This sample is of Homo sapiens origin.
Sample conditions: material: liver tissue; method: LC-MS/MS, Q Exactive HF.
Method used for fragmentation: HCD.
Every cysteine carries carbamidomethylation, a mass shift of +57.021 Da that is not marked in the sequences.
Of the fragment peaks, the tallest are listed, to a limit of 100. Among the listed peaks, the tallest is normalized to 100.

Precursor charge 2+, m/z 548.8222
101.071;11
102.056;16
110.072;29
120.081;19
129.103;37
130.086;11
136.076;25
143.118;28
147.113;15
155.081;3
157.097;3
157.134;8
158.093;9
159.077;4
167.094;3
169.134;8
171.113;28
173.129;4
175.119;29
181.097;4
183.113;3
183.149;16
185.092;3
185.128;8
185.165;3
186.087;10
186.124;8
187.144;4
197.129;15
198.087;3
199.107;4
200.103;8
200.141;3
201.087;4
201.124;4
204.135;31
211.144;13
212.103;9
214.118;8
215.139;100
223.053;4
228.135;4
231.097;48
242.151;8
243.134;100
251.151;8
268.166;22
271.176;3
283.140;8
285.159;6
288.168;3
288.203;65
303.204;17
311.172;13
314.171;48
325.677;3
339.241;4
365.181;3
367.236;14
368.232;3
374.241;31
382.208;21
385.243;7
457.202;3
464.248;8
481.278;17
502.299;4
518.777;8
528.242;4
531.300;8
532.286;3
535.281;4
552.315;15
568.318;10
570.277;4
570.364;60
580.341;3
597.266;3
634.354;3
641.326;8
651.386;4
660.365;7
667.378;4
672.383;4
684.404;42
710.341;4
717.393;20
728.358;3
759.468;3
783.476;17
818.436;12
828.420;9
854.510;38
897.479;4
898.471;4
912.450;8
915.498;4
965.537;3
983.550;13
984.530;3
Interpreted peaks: 147.113 -> y1 +K, 204.135 -> y2 +G, 303.204 -> y3 +V, 374.241 -> y4 +A, 570.364 -> y6 +PV, 684.404 -> y7 +N, 783.476 -> y8 +V, 854.510 -> y9 +A, 983.550 -> y10 +E, 243.134 -> b2 +LE, 314.171 -> b3 +A, 129.103 -> y1-H2O, 130.086 -> y1-NH3, 186.124 -> y2-H2O, 667.378 -> y7-NH3, 965.537 -> y10-H2O, 215.139 -> a2, 228.135 -> int(AVG), 268.166 -> int(PVA), 285.159 -> int(AVN), 311.172 -> int(VNP), 367.236 -> int(PVAV), 382.208 -> int(AVNP), 102.056 -> Imm-E
Rank 1: LEAVNPVAVGK 99%
Mods: none | Calculated mass: 1095.6288 Da | Mass error: +0.9 ppm | Share of listed intensity explained: 49% | Bond coverage: 9 of 10 | Protein match: 2-oxoadipate dehydrogenase complex component E1 (DHTKD1, Q96HY7)
Probable co-eluting peptide: LPSGSGAASPTGSAVDIR, 3+, precursor 548.29. Ions: 175.119 -> y1, 211.144 -> b2, 288.203 -> y2, 502.299 -> y4, 641.326 -> b8, 660.365 -> y6, 717.393 -> y7, 728.358 -> b9, 818.436 -> y8